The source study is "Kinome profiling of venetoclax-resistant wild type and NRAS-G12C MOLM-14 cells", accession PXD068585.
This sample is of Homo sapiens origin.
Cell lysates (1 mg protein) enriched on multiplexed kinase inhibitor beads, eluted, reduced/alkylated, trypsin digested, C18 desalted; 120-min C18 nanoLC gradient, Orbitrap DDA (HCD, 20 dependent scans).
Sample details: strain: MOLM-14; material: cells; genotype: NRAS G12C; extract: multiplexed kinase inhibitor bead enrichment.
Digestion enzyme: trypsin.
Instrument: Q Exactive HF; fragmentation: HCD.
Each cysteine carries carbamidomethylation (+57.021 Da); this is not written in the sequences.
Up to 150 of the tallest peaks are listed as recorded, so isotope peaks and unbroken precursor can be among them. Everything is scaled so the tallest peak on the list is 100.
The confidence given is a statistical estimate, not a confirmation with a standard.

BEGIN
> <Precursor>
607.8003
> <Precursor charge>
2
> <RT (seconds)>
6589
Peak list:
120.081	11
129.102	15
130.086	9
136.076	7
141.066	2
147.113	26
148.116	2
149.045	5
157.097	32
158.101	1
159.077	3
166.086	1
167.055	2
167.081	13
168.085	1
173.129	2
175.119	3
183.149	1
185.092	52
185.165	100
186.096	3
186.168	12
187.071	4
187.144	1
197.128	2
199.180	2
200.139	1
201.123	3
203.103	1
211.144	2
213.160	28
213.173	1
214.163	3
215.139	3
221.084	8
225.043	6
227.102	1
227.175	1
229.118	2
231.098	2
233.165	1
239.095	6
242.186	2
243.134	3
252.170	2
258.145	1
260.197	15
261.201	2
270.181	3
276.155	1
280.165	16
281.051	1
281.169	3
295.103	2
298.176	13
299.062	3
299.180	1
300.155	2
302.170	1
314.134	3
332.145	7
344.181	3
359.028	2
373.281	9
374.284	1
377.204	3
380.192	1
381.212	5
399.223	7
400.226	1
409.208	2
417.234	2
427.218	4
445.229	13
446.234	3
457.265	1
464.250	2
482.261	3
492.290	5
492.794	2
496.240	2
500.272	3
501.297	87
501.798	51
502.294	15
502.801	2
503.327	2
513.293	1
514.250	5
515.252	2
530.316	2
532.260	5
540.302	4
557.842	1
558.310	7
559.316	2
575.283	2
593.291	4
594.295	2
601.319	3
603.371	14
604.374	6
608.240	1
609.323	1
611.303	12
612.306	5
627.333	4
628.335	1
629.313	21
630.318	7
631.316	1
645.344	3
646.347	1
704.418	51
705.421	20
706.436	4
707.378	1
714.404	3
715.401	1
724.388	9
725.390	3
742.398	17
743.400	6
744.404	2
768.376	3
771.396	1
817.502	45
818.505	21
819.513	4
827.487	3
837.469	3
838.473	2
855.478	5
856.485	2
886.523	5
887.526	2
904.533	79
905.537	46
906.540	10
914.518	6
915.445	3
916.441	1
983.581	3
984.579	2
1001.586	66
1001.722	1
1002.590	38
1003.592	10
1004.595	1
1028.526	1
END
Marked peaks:
ion	m/z
y1 +K	147.11
y2 +E	276.16
y3 +T	377.20
y6 +DYL	768.38
y7 +F	915.45
y8 +L	1028.53
b2 +GE	187.07
b3 +L	300.16
y1-H2O	129.10
y1-NH3	130.09
y2-H2O	258.15
a2	159.08
immonium F	120.08
immonium Y	136.08
y1 13C	148.12
y7 13C	916.44
Leading candidate: GELFDYLTEK (highly likely)
Modifications: none
Elemental formula: C56H83N11O19
Calculated monoisotopic mass: 1213.5867 Da
Error: -0.5 ppm
Intensity explained: 7%
Bond coverage: 6 of 9
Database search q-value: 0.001
Measured neutral mass: 1213.586 Da